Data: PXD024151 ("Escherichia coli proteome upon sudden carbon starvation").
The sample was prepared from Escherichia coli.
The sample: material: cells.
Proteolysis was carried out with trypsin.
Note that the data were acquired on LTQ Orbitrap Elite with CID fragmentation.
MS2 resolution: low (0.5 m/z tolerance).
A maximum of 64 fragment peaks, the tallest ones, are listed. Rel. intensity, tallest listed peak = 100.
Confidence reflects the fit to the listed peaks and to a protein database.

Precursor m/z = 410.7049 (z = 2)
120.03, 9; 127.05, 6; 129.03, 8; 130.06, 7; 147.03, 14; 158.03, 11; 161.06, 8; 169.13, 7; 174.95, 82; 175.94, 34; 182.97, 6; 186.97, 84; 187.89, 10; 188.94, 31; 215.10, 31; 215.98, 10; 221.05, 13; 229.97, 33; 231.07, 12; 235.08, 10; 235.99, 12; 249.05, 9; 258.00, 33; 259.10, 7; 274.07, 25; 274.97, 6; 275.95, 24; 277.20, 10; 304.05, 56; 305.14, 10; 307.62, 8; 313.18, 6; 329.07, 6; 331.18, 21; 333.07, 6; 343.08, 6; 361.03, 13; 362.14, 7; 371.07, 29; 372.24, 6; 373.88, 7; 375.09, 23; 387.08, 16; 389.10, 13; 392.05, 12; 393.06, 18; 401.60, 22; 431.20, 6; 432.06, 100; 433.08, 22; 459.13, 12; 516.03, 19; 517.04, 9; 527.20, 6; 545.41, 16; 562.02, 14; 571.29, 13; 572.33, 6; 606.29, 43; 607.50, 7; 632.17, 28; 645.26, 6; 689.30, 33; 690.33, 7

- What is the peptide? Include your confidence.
  1. MGSIGAER: almost certain, 99%

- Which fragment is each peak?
  174.95 is y1; 304.05 is y2; 375.09 is y3; 432.06 is y4; 632.17 is y6; 689.30 is y7; 188.94 is b2; 275.95 is b3; 389.10 is b4; 527.20 is y5-H2O; 258.00 is b3-H2O; 371.07 is b4-H2O; 161.06 is a2; 361.03 is a4; 401.60 is p-H2O^2; 372.24 is b4-H2O 13C; 433.08 is y4 13C; 690.33 is y7 13C

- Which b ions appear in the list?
  b2, b3 and b4.

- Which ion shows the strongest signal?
  Peak m/z 432.06 -> y4: the last 4 residues (GAER), charge 1+.

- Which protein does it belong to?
  HTH-type transcriptional regulator GntR (gntR, P0ACP5), residues 297 to 304.

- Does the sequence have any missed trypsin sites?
  Zero missed sites.